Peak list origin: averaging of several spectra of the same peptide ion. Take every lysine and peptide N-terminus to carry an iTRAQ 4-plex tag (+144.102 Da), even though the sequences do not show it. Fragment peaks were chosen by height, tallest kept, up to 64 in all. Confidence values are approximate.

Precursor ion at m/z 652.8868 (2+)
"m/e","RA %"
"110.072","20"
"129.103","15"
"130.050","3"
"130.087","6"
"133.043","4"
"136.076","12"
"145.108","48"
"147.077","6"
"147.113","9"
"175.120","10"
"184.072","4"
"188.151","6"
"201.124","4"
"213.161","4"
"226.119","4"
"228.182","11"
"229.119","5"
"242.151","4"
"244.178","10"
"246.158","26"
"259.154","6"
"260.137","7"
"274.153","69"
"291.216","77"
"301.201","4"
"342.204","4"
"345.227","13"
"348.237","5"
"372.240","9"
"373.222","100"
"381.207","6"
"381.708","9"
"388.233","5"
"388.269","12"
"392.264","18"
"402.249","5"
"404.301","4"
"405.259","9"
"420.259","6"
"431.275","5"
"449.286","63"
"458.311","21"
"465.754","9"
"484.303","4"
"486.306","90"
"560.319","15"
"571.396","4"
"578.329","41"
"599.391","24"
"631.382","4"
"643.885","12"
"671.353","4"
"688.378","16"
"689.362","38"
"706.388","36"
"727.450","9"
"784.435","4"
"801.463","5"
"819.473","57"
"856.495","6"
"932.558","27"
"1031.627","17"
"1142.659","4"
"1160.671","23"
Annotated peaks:
291.216 → y1 +K
392.264 → y2 +T
449.286 → y3 +G
578.329 → y4 +E
706.388 → y5 +Q
819.473 → y6 +I
932.558 → y7 +I
1031.627 → y8 +V
274.153 → b1 +E
373.222 → b2 +V
486.306 → b3 +I
599.391 → b4 +I
727.450 → b5 +Q
856.495 → b6 +E
431.275 → y3-H2O
560.319 → y4-H2O
688.378 → y5-H2O
689.362 → y5-NH3
801.463 → y6-H2O
246.158 → a1
345.227 → a2
458.311 → a3
571.396 → a4
643.885 → precursor-H2O 2+
213.161 → internal-VI
242.151 → internal-IQ
145.108 → intact tag
Likeliest peptide: EVIIQEGTK
Conf.: near certain
Competing matches: n/a
Modified residues: only the fixed ones
Residues whose order the peaks leave open: none

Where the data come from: Material from Plasmodium falciparum was analysed. Fragmentation type: HCD.